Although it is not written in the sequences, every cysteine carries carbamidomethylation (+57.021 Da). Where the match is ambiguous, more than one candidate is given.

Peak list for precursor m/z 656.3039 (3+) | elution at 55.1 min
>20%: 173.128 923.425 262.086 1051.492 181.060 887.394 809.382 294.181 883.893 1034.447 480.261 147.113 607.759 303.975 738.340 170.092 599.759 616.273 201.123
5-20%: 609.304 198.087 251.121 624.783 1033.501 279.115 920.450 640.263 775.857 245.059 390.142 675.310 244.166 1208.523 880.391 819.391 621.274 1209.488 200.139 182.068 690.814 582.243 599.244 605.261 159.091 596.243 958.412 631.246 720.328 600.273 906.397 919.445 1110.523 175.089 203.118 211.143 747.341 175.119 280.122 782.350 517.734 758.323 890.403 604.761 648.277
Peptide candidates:
1. SISEGPSWHVPDSPSCPK (90%)
PTMs: only the fixed ones
Calculated mass: 1965.8891 Da
Precursor mass error: +0.4 ppm
Matched intensity: 25%
Bond coverage: 8 of 17
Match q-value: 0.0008
Stretches of unproven order: S1-I2, S3-E4, P6-V10, P11-D12, S13-S15
Ion assignments:
147.113 → y1
244.166 → y2
675.310 → y6
887.394 → y8
747.341 → y13(2+)
775.857 → y14(2+)
883.893 → y16(2+)
201.123 → b2
782.350 → b15(2+)
738.340 → y13-H2O(2+)
173.128 → a2
159.091 → imm W
Further peaks fit a co-eluting peptide: NM[Oxidation]QNAEEWFK (2+), giving b2 262.086, y2 294.181, b3 390.142, y3 480.261, y4 609.304, y6 809.382, y7 923.425

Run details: Sample: Bos taurus. The sample: material: hypothalamic arcuate nucleus. The sample was digested using trypsin. The measurements used Q Exactive HF as the mass spectrometer and HCD for fragmentation.